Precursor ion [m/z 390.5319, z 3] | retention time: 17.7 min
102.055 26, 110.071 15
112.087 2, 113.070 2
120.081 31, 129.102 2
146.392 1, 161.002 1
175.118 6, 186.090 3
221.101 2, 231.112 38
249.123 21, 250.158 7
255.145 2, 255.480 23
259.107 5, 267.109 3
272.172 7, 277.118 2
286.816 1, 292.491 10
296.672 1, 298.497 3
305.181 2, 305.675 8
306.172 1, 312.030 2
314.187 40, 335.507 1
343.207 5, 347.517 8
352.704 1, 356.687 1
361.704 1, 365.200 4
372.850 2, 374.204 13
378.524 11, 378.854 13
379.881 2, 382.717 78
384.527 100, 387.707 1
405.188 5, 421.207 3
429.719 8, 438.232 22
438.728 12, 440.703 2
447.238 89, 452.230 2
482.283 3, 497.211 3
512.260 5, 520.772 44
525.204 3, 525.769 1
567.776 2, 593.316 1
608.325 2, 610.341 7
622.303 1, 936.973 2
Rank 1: EFEHQRAPR - confident
Mods: none
Monoisotopic mass: 1168.5738 Da
Intensity explained: 82%
Bond coverage: 8 of 8
Protein match: Neutral alpha-glucosidase AB (GANAB, Q14697)
Measured neutral mass: 1168.574 Da
Order not fixed by the main ion series: none
Ions assigned: y1 175.118, y2 272.172, y3 343.207, y4++ 250.158, y5++ 314.187, y6++ 382.717, y6+++ 255.480, y7++ 447.238, y8++ 520.772, y8+++ 347.517, b2 277.118, y2-NH3 255.145, y4-NH3 482.283, y5-NH3 610.341, y5-NH3++ 305.675, y6-NH3++ 374.204, y7-H2O++ 438.232, y7-NH3++ 438.728, y8-NH3++ 512.260, b2-H2O 259.107, b4-H2O 525.204, b6-H2O++ 405.188, b7-H2O++ 440.703, a1 102.055, a2 249.123, parent-H2O+++ 384.527, int. EH 267.109, H immonium 110.071, R-NH3 immonium 112.087, F immonium 120.081

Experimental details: The sample was prepared from Homo sapiens. Ions fragmented via HCD.